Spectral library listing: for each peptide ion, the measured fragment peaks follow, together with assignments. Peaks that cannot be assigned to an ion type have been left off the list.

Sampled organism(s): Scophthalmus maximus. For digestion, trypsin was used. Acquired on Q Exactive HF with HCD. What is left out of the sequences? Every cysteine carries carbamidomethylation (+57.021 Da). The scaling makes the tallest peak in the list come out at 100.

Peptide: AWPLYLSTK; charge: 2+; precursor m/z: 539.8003
129.1024 : 4 <y1-H2O>
130.0859 : 2 <y1-NH3>
136.0754 : 3 <Imm-Y>
147.1128 : 5 <y1>
159.0915 : 4 <Imm-W>
183.1492 : 17 <internal PL-CO>
201.1231 : 1 <internal LS>
211.1443 : 14 <internal PL>
230.1288 : 37 <a2>
248.1592 : 2 <y2>
258.1235 : 32 <b2>
277.1548 : 2 <internal LY>
335.1921 : 9 <y3>
355.1762 : 1 <b3>
364.1869 : 1 <internal YLS>
374.2071 : 10 <internal PLY>
390.2392 : 1 <internal LYL>
411.2420 : 67 <y7 2+>
448.2777 : 8 <y4>
487.2918 : 5 <internal PLYL>
504.2799 : 2 <y8 2+>
574.3246 : 3 <internal PLYLS>
593.3309 : 1 <y5-H2O>
611.3401 : 31 <y5>
724.4240 : 18 <y6>
803.4650 : 3 <y7-H2O>
821.4766 : 100 <y7>
How sure: 99%

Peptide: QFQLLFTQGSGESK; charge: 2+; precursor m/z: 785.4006
120.0808 : 24 <Imm-F>
129.1021 : 16 <y1-H2O>
147.1124 : 14 <y1>
234.1434 : 10 <y2>
248.1388 : 21 <a2>
258.1223 : 8 <b2-H2O>
259.1043 : 10 <b2-NH3>
276.1337 : 24 <b2>
386.1811 : 13 <b3-H2O>
387.1653 : 67 <b3-NH3>
404.1915 : 28 <b3>
420.2097 : 6 <y4>
500.2476 : 31 <b4-NH3>
517.2790 : 13 <b4>
564.2622 : 29 <y6>
612.3423 : 7 <b5-H2O>
613.3306 : 10 <b5-NH3>
638.8250 : 6 <y12-H2O 2+>
675.2883 : 11 <y7-NH3>
692.3185 : 12 <y7>
776.3933 : 62 <prec-H2O 2+>
793.3669 : 50 <y8>
922.4238 : 7 <y9-H2O>
940.4377 : 100 <y9>
1053.5239 : 66 <y10>
1166.6107 : 41 <y11>
1294.6587 : 25 <y12>
How sure: 99%

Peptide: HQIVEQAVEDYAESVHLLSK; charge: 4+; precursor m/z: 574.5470
110.0714 : 54 <Imm-H>
129.1026 : 100 <y1-H2O>
136.0757 : 60 <Imm-Y>
147.1135 : 41 <y1>
234.1456 : 46 <y2>
266.1252 : 35 <b2>
379.2099 : 47 <b3>
403.7142 : 25 <b7 2+>
478.2786 : 63 <b4>
597.3702 : 34 <y5>
607.3169 : 78 <b5>
631.3244 : 44 <y11 2+>
686.8400 : 33 <y12-H2O 2+>
695.8433 : 51 <y12 2+>
735.3772 : 66 <b6>
783.4705 : 37 <y7>
789.3983 : 39 <b7-NH3>
806.4203 : 96 <b7>
912.5079 : 21 <y8>
983.5477 : 61 <y9>
How sure: 99%